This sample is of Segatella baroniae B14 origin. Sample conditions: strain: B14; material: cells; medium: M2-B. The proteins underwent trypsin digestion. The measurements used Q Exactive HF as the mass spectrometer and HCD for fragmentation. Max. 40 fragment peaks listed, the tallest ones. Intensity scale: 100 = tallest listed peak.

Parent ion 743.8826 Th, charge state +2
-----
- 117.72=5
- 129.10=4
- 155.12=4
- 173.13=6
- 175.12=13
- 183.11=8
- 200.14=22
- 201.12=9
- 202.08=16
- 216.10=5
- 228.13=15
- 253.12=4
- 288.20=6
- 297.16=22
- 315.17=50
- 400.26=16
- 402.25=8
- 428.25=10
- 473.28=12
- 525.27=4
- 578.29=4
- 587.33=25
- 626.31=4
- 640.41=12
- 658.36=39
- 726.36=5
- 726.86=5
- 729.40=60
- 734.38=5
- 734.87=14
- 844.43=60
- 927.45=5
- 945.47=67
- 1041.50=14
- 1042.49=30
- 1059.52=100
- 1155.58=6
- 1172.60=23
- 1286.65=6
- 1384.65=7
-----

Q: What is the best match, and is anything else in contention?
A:
1) LSNLNTDAANANIR	very strong

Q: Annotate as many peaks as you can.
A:
173.13  a2
175.12  y1
183.11  b2-H2O
200.14  NL-CO internal
201.12  b2
202.08  SN internal
216.10  NT internal
228.13  NL internal
288.20  y2
297.16  b3-H2O
315.17  b3
400.26  a4
402.25  y3
428.25  b4
473.28  y4
525.27  b5-NH3
578.29  y11-NH3++
587.33  y5
626.31  b6-NH3
658.36  y6
729.40  y7
844.43  y8
945.47  y9
1041.50  y10-H2O
1042.49  y10-NH3
1059.52  y10
1155.58  y11-NH3
1172.60  y11
1286.65  y12

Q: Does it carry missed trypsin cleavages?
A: None were missed.

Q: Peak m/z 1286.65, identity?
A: m/z 1286.65: y12, the last 12 residues (NLNTDAANANIR), charge 1+.